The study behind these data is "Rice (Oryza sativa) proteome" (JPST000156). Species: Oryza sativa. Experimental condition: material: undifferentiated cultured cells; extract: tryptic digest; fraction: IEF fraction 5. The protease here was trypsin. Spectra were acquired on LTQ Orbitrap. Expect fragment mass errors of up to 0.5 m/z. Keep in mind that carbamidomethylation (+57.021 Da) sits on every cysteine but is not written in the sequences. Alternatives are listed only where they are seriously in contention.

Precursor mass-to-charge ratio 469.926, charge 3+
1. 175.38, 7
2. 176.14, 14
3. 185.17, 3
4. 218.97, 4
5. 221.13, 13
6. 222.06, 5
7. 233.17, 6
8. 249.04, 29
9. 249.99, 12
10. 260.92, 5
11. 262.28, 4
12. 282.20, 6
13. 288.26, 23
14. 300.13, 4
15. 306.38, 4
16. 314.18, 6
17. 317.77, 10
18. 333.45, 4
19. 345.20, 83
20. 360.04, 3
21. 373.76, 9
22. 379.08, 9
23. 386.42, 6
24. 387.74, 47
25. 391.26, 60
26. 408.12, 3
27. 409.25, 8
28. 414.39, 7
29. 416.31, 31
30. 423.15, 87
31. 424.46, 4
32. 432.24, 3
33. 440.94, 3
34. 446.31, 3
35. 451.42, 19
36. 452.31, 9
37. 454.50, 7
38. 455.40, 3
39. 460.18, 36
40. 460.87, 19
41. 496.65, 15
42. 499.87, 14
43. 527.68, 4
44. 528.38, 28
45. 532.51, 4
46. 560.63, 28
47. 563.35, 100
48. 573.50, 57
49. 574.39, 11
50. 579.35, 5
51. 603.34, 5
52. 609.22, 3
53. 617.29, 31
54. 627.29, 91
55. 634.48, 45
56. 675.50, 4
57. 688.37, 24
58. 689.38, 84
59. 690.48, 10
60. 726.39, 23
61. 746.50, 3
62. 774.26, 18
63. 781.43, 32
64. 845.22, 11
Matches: {"RNADAVFAFQLR": 0.99}
Molecular formula: C63H98N20O17
Explained intensity: 51%
Bonds covered: 7 of 11
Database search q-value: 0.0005
Precursor neutral mass: 1406.756 Da
Order not fixed by the main ion series: R1-A5
Identified fragments: 288.26 y2, 317.77 y5²⁺, 387.74 b7²⁺, 391.26 y6²⁺, 416.31 y3, 423.15 b8²⁺, 440.94 y7²⁺, 496.65 b9²⁺, 528.38 b5, 560.63 b10²⁺ or y10-H2O²⁺, 563.35 y4, 617.29 b11²⁺, 627.29 b6, 634.48 y5, 774.26 b7, 781.43 y6